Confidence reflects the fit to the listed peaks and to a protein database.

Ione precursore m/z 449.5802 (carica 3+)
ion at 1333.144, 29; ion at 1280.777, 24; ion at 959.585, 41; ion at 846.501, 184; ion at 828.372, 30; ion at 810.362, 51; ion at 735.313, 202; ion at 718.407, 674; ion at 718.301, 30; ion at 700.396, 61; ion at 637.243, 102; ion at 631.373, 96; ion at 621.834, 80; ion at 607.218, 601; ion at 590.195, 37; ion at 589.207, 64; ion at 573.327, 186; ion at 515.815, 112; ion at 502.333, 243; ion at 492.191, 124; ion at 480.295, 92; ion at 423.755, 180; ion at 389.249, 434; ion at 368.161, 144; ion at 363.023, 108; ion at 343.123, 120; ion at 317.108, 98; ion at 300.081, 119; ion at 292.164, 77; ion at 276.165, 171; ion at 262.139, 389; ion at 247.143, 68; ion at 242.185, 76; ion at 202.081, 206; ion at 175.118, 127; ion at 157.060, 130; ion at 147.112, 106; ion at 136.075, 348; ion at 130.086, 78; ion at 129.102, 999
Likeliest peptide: SNDALKTEVLTR 99%
Mods: none | Chemical formula: C56H99N17O21 | Monoisotopic mass: 1345.7201 Da | Precursor mass error: -1.0 ppm | Intensity explained: 39% | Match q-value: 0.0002 | Order not shown by the fragments: S1-N2, T7-V9
Matched peaks:
mz,ion
175.118,y1
276.165,y2
389.249,y3
718.407,y6
846.501,y7
423.755,y7^2+
959.585,y8
480.295,y8^2+
515.815,y9^2+
573.327,y10^2+
202.081,b2
317.108,b3
700.396,y6-H2O
621.834,y11-NH3^2+
300.081,b3-NH3

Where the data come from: The proteins underwent trypsin digestion. Run on Orbitrap Fusion Lumos, fragmented with HCD.